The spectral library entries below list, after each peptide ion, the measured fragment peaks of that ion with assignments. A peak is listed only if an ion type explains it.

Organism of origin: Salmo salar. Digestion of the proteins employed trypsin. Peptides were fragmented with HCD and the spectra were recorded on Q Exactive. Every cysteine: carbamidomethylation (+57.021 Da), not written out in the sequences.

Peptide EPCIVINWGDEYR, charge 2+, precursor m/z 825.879
• 102.055 — 2 "a1",
• 112.088 — 2 "imm. R-NH3",
• 133.043 — 24 "imm. C(cam)",
• 136.076 — 13 "imm. Y",
• 158.092 — 4 "y1-NH3",
• 159.091 — 4 "imm. W",
• 175.119 — 16 "y1",
• 185.165 — 7 "internal IV-CO",
• 199.107 — 4 "a2",
• 209.092 — 8 "b2-H2O",
• 213.159 — 2 "internal IV",
• 228.135 — 3 "internal IN",
• 230.096 — 2 "internal PC-CO",
• 246.127 — 41 "internal CI-CO",
• 258.091 — 6 "internal PC",
• 274.122 — 11 "internal CI",
• 338.182 — 16 "y2",
• 369.122 — 100 "b3-H2O",
• 371.175 — 6 "internal PCI",
• 373.189 — 6 "internal CIV",
• 387.134 — 8 "b3",
• 449.211 — 3 "y3-H2O",
• 467.225 — 14 "y3",
• 470.243 — 5 "internal PCIV",
• 482.206 — 34 "b4-H2O",
• 500.218 — 3 "b4",
• 581.278 — 14 "b5-H2O",
• 639.271 — 17 "y5",
• 808.326 — 3 "y6-NH3",
• 922.370 — 7 "y7-NH3",
• 939.394 — 42 "y7",
• 1052.479 — 38 "y8",
• 1151.549 — 31 "y9",
• 1264.624 — 5 "y10",
• 1424.664 — 3 "y11"
P(correct): 99%

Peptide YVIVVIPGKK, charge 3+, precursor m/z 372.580
• 101.108 — 1 "imm. K",
• 127.087 — 2 "internal PG-CO",
• 129.102 — 57 "y1-H2O",
• 130.086 — 5 "y1-NH3",
• 136.076 — 87 "imm. Y",
• 147.113 — 11 "y1",
• 155.082 — 6 "internal PG",
• 171.149 — 7 "internal VV-CO",
• 185.165 — 48 "internal VI-CO",
• 186.124 — 31 "internal GK",
• 199.145 — 7 "internal VV",
• 213.160 — 33 "internal VI",
• 215.145 — 29 "y4++",
• 235.144 — 53 "a2",
• 257.197 — 4 "y2-H2O",
• 258.180 — 1 "y2-NH3",
• 263.139 — 49 "b2",
• 275.208 — 9 "y2",
• 283.176 — 36 "internal PGK",
• 312.228 — 14 "internal VIV",
• 314.218 — 2 "y3-H2O",
• 332.230 — 15 "y3",
• 376.223 — 43 "b3",
• 429.282 — 100 "y4",
• 447.297 — 12 "a4",
• 475.292 — 22 "b4",
• 542.365 — 8 "y5",
• 546.365 — 1 "a5",
• 574.365 — 2 "b5",
• 641.437 — 12 "y6",
• 740.502 — 8 "y7"
P(correct): 90%

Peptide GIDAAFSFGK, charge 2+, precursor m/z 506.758
• 120.081 — 10 "imm. F",
• 129.103 — 8 "y1-H2O",
• 130.087 — 3 "y1-NH3",
• 143.082 — 1 "internal AA",
• 143.118 — 100 "a2",
• 147.113 — 6 "y1",
• 159.077 — 6 "internal DA-CO",
• 171.113 — 21 "b2",
• 186.123 — 4 "y2-H2O",
• 187.071 — 8 "internal DA",
• 187.108 — 1 "y2-NH3",
• 191.118 — 1 "internal AF-CO",
• 204.135 — 15 "y2",
• 207.114 — 2 "internal FS-CO",
• 217.098 — 1 "internal FS-H2O",
• 219.114 — 1 "internal AF",
• 229.119 — 1 "internal ID",
• 235.108 — 3 "internal FS",
• 258.109 — 9 "internal DAA",
• 286.140 — 13 "b3",
• 288.135 — 3 "internal AFS-H2O",
• 306.145 — 2 "internal AFS",
• 333.194 — 1 "y3-H2O",
• 351.203 — 14 "y3",
• 377.183 — 1 "internal AAFS",
• 405.179 — 1 "internal DAAF",
• 438.236 — 15 "y4",
• 585.304 — 10 "y5",
• 656.340 — 9 "y6",
• 727.380 — 8 "y7",
• 824.391 — 2 "y8-H2O",
• 842.408 — 18 "y8"
P(correct): 99%

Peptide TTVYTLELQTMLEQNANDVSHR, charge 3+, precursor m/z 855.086
• 101.071 — 9 "imm. Q",
• 104.053 — 6 "imm. M",
• 110.071 — 5 "imm. H",
• 136.076 — 33 "imm. Y",
• 173.129 — 13 "internal TV-CO",
• 175.107 — 30 "a2",
• 175.119 — 17 "y1",
• 185.092 — 100 "b2-H2O",
• 187.145 — 18 "internal TL-CO",
• 197.129 — 6 "internal TL-H2O",
• 201.124 — 8 "internal TV",
• 203.102 — 44 "b2",
• 212.104 — 6 "internal QT-H2O",
• 215.139 — 21 "internal TL",
• 225.123 — 6 "internal LE-H2O",
• 230.113 — 4 "internal QT",
• 233.096 — 5 "internal TM",
• 235.144 — 16 "internal VY-CO",
• 237.122 — 8 "internal YT-CO",
• 242.150 — 8 "internal LQ",
• 243.133 — 15 "internal LE",
• 247.108 — 9 "internal YT-H2O",
• 263.140 — 10 "internal VY",
• 265.119 — 11 "internal YT",
• 284.160 — 73 "b3-H2O",
• 302.171 — 17 "b3",
• 312.179 — 12 "y2",
• 325.188 — 3 "internal LQT-H2O",
• 326.170 — 4 "internal TLE-H2O",
• 343.197 — 4 "internal LQT",
• 344.182 — 13 "internal TLE",
• 346.177 — 11 "internal TML",
• 353.182 — 3 "internal ELQ-H2O",
• 356.218 — 4 "internal LEL",
• 364.185 — 9 "internal TVY",
• 371.191 — 3 "internal ELQ",
• 399.210 — 27 "y3",
• 447.224 — 4 "b4-H2O",
• 457.267 — 4 "internal TLEL",
• 472.238 — 4 "internal ELQT",
• 498.279 — 18 "y4",
• 507.244 — 6 "internal YTLE",
• 512.242 — 4 "y9-NH3++",
• 548.269 — 4 "b5-H2O",
• 585.268 — 6 "y10++",
• 613.306 — 9 "y5",
• 707.325 — 3 "y12++",
• 727.352 — 11 "y6",
• 749.331 — 3 "y13-NH3++",
• 757.852 — 5 "y13++",
• 758.358 — 5 "y13++ isotope",
• 790.392 — 3 "b7-H2O",
• 798.387 — 16 "y7",
• 812.876 — 5 "y14-H2O++",
• 821.881 — 6 "y14++",
• 878.432 — 10 "y15++",
• 912.430 — 15 "y8",
• 934.439 — 4 "y16-NH3++",
• 942.940 — 7 "y16++",
• 990.988 — 3 "y17-NH3++",
• 1023.451 — 6 "y9-NH3",
• 1040.487 — 14 "y9",
• 1050.002 — 7 "y18++",
• 1131.531 — 5 "y19++",
• 1152.507 — 4 "y10-NH3",
• 1169.527 — 19 "y10",
• 1282.615 — 14 "y11",
• 1413.648 — 11 "y12",
• 1514.709 — 8 "y13"
P(correct): 99%

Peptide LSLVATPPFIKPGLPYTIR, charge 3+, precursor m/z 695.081
• 120.081 — 7 "imm. F",
• 143.118 — 2 "internal VA-CO",
• 155.082 — 3 "internal PG",
• 171.113 — 11 "internal VA",
• 173.093 — 5 "internal AT",
• 173.129 — 22 "a2",
• 175.119 — 12 "y1",
• 181.097 — 3 "internal TP-H2O",
• 183.113 — 8 "b2-H2O",
• 185.165 — 21 "internal LV-CO",
• 195.113 — 2 "internal PP",
• 199.108 — 5 "internal TP",
• 201.124 — 32 "b2",
• 213.160 — 6 "internal LV",
• 215.139 — 3 "internal TI",
• 217.134 — 4 "internal PF-CO",
• 242.187 — 4 "internal IK",
• 245.129 — 17 "internal PF",
• 254.151 — 5 "internal VAT-H2O",
• 268.165 — 3 "internal PGL",
• 272.161 — 6 "internal VAT",
• 282.181 — 5 "internal SLV-H2O",
• 284.197 — 5 "internal LVA",
• 296.197 — 54 "b3-H2O",
• 300.192 — 8 "internal SLV",
• 314.209 — 17 "b3",
• 325.186 — 5 "y5++",
• 342.181 — 17 "internal PPF",
• 358.212 — 8 "internal PFI",
• 371.227 — 6 "internal SLVA",
• 385.281 — 6 "a4",
• 413.279 — 4 "b4",
• 455.266 — 21 "internal PPFI",
• 522.814 — 3 "y9++",
• 583.361 — 27 "internal PPFIK",
• 649.369 — 12 "y5",
• 701.415 — 16 "y12++",
• 740.933 — 4 "y13-H2O++",
• 749.944 — 100 "y13++",
• 791.465 — 4 "y14-H2O++",
• 800.465 — 17 "y14++",
• 819.468 — 5 "y7",
• 826.974 — 9 "y15-H2O++",
• 835.989 — 11 "y15++",
• 885.527 — 11 "y16++",
• 899.490 — 3 "y8-NH3",
• 916.526 — 70 "y8",
• 1044.625 — 20 "y9",
• 1157.686 — 6 "y10",
• 1304.750 — 6 "y11",
• 1401.826 — 15 "y12"
P(correct): 99%

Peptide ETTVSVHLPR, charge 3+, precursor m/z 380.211
• 102.055 — 7 "a1",
• 110.071 — 30 "imm. H",
• 158.093 — 2 "y1-NH3",
• 159.113 — 32 "internal VS-CO",
• 169.097 — 5 "internal VS-H2O",
• 173.128 — 54 "internal TV-CO",
• 175.120 — 14 "y1",
• 183.113 — 2 "internal TV-H2O",
• 187.107 — 11 "internal VS",
• 201.123 — 9 "internal TV",
• 203.102 — 5 "a2",
• 213.087 — 8 "b2-H2O",
• 223.155 — 6 "internal HL-CO",
• 231.097 — 2 "b2",
• 237.136 — 3 "internal VH",
• 251.150 — 9 "internal HL",
• 255.145 — 6 "y2-NH3",
• 261.661 — 100 "y4++",
• 270.143 — 4 "internal TVS-H2O",
• 272.171 — 37 "y2",
• 288.154 — 3 "internal TVS",
• 306.155 — 6 "internal SVH-H2O",
• 311.195 — 11 "y5++",
• 314.135 — 1 "b3-H2O",
• 324.166 — 12 "internal SVH",
• 345.706 — 3 "y6-H2O++",
• 350.219 — 2 "internal VHL",
• 354.711 — 46 "y6++",
• 385.255 — 32 "y3",
• 395.239 — 5 "y7-H2O++",
• 404.245 — 18 "y7++",
• 423.234 — 1 "internal VSVH",
• 437.248 — 4 "internal SVHL",
• 445.760 — 2 "y8-H2O++",
• 454.769 — 6 "y8++",
• 522.314 — 40 "y4",
• 621.383 — 7 "y5",
• 708.414 — 30 "y6",
• 807.479 — 2 "y7"
P(correct): 99%